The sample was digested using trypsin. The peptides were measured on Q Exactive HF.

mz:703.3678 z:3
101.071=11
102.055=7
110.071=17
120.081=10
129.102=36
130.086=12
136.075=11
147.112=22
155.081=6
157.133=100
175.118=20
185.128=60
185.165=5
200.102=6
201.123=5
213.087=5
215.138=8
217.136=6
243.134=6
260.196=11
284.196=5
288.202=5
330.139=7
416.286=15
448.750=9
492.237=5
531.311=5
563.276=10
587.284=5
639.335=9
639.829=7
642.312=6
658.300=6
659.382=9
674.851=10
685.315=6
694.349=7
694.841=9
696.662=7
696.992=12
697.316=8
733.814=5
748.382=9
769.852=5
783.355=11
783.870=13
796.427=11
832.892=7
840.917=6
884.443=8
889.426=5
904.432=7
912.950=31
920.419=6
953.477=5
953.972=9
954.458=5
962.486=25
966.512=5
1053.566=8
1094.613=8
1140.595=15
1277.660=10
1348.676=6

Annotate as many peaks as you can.
immonium Q (101.07) | immonium H (110.07) | immonium F (120.08) | y_1-H2O (129.10) | y_1-NH3 (130.09) | y_1 (147.11) | a_2 (157.13) | b_2 (185.13) | y_2 (260.20) | b_3 (284.20) | internal GSNA (330.14) | y_4 (416.29) | y_5 (531.31) | b_12-NH3^2+ (563.28) | y_12^2+ (639.34) | y_13^2+ (674.85) | y_14^2+ (748.38) | y_7 (796.43) | y_16^2+ (840.92) | y_17^2+ (884.44) | y_18-NH3^2+ (904.43) | y_18^2+ (912.95) | y_19-H2O^2+ (953.48) | y_19-NH3^2+ (953.97) | y_19^2+ (962.49) | y_10 (1053.57) | y_11 (1140.60) | y_12 (1277.66) | y_13 (1348.68)

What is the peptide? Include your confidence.
AIVGSNAFAHSSGIHQDGVLK, 0.99

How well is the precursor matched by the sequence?
The computed m/z is 703.3676; the error is therefore +0.2 ppm.

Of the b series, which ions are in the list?
b2 and b3.

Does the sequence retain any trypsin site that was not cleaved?
It has none.

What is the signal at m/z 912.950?
m/z 912.950 is identified as y_18^2+, representing the last 18 residues (GSNAFAHSSGIHQDGVLK), charge 2+.